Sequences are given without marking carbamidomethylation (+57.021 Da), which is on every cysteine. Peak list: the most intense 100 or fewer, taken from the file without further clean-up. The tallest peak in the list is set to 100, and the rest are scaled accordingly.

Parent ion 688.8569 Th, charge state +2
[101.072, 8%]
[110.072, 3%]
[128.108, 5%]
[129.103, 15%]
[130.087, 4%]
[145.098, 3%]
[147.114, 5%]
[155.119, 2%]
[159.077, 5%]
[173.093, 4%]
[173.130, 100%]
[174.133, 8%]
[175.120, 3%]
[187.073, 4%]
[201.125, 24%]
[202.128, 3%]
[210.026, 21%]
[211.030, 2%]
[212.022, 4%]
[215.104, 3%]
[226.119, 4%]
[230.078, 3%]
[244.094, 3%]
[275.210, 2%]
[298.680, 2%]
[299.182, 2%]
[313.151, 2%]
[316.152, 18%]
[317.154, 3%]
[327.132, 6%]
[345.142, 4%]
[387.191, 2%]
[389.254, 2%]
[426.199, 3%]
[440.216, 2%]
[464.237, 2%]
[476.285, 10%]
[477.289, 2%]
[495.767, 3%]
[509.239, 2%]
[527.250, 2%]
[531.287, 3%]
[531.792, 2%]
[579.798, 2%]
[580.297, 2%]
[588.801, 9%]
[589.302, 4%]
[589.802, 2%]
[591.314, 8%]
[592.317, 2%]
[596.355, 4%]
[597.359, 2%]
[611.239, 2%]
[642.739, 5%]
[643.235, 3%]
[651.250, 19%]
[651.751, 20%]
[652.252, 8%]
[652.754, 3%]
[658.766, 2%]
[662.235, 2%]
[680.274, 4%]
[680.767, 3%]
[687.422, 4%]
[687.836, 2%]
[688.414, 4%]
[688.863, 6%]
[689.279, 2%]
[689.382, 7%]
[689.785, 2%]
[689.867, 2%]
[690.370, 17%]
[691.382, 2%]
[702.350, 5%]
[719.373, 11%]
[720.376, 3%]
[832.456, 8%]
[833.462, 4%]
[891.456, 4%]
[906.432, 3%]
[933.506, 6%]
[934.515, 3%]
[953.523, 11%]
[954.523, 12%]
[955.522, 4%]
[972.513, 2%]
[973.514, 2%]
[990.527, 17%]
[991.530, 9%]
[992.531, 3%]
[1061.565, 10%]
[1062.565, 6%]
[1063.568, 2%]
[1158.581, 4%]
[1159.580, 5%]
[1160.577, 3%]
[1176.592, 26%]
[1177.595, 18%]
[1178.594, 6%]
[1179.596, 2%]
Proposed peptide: TVDAGTIQDSNKK
ID confidence: confident
Alternative assignments: none
PTMs: none
Elemental formula: C56H97N17O23
Theoretical neutral mass: 1375.6943 Da
Precursor error: +3.6 ppm
Explained intensity: 66%
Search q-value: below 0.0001
Species: Candida albicans
Measured neutral mass: 1375.699 Da
Residues the ladder does not order: T1-V2
Labelled peaks:
173.130	a2
1176.592	y11
201.125	b2
1177.595	y11+i
316.152	b3
990.527	y9
129.103	y1-H2O
719.373	y6
1061.565	y10
476.285	y4
588.801	y11²⁺
991.530	y9+i
832.456	y7
174.133	a2+i
591.314	y5
101.072	imm(Q)
688.863	parent²⁺
1062.565	y10+i
1178.594	y11+2i
933.506	y8
1159.580	y11-H2O+i
147.114	y1
702.350	y6-NH3
159.077	internal-GT
1158.581	y11-H2O
589.302	y11²⁺+i
187.073	internal-DA
345.142	internal-DAGT
833.462	y7+i
130.087	y1-NH3
317.154	b3+i
992.531	y9+2i
244.094	internal-QD
531.287	y10²⁺
934.515	y8+i
215.104	internal-VD
495.767	y9²⁺
720.376	y6+i
202.128	b2+i
1160.577	y11-H2O+2i
426.199	b5-H2O
973.514	y9-H2O+i
389.254	y3
275.210	y2
579.798	y11-H2O²⁺
592.317	y5+i
527.250	b6-H2O
531.792	y10²⁺+i
1063.568	y10+2i
589.802	y11²⁺+2i
972.513	y9-H2O
1179.596	y11+3i
477.289	y4+i
387.191	b4
580.297	y11-H2O²⁺+i

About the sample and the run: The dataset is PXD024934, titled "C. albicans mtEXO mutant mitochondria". Sample: Candida albicans. Proteins were cut into peptides with trypsin. Instrument: LTQ Orbitrap Elite, HCD.